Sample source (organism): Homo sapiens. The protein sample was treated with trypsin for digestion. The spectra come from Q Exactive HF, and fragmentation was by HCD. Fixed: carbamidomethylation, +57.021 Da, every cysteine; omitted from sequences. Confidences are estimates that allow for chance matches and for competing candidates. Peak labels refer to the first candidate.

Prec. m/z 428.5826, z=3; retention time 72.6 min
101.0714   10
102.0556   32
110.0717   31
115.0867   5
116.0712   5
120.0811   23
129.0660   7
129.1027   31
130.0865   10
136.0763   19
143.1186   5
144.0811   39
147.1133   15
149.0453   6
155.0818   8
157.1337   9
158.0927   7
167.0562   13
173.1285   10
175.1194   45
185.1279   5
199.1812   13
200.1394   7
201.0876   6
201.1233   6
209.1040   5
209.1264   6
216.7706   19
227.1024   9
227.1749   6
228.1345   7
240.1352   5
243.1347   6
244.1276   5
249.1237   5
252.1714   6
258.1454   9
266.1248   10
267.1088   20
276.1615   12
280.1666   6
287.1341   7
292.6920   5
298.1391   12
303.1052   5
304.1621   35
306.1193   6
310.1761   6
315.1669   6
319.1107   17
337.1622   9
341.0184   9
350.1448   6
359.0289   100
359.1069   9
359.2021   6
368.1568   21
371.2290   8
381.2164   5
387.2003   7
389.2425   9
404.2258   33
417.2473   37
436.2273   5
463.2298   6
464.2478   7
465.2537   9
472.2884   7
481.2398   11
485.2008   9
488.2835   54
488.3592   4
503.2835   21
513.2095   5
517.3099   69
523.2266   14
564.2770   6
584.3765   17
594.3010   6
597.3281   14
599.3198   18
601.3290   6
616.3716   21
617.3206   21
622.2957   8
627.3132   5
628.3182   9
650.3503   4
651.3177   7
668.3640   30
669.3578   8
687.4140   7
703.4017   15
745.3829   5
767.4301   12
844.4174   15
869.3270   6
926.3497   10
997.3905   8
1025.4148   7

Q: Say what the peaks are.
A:
ion	m/z
y1	175.1194
y3	404.2258
y4	517.3099
y5	616.3716
y6	687.4140
b3	371.2290
b5	597.3281
b6	668.3640
b7	767.4301
y1-17	158.0927
y3-17	387.2003
b6-18	650.3503
int. PEA	298.1391
Imm-Q	101.0714
Imm-E	102.0556

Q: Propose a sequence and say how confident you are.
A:
1) KIEPEAVLQTR (98%)